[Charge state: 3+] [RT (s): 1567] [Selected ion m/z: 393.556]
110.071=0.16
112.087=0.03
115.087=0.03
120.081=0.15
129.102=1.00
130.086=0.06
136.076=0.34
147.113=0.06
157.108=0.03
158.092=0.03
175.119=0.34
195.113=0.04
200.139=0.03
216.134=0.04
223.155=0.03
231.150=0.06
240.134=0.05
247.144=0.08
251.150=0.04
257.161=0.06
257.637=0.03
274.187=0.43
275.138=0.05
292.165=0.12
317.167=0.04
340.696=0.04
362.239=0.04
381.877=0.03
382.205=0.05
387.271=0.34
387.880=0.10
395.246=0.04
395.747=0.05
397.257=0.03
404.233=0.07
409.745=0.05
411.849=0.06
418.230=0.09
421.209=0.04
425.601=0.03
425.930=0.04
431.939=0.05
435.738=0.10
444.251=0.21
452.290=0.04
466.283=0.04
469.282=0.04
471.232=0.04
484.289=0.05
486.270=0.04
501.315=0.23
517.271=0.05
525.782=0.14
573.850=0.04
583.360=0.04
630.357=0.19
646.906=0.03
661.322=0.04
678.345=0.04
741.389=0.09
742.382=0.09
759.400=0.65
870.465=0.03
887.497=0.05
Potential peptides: {"KYKEENLVR": "very high"}
Elemental formula: C52H87N15O16; Calculated monoisotopic mass: 1177.6455 Da; Bonds covered: 8 of 8; From protein: Mechanosensitive cation channel TMEM63A (TMEM63A, O94886); Position in protein: 219-227; Taxon: Homo sapiens; Order not fixed by the main ion series: none
Peak identities: 112.087 -> imm. R-NH3, 136.076 -> imm. Y, 157.108 -> y1-H2O, 158.092 -> y1-NH3, 175.119 -> y1, 257.161 -> y2-NH3, 274.187 -> y2, 275.138 -> b2-NH3, 292.165 -> b2, 387.271 -> y3, 387.880 -> p-NH3+++, 421.209 -> YKE internal, 435.738 -> y7-NH3++, 444.251 -> y7++, 484.289 -> y4-NH3, 501.315 -> y4, 517.271 -> y8-NH3++, 525.782 -> y8++, 630.357 -> y5, 661.322 -> b5-NH3, 678.345 -> b5, 741.389 -> y6-H2O, 759.400 -> y6, 870.465 -> y7-NH3, 887.497 -> y7

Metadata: Origin (species): Homo sapiens. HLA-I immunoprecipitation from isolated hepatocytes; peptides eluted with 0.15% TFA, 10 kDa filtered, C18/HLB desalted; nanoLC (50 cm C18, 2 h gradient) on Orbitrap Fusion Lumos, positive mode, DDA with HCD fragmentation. Experimental condition: extract: HLA-I bound peptides (immunoprecipitation). The peptides went into the measurement without being digested by a protease. Spectra from Orbitrap Fusion Lumos, fragmentation method HCD.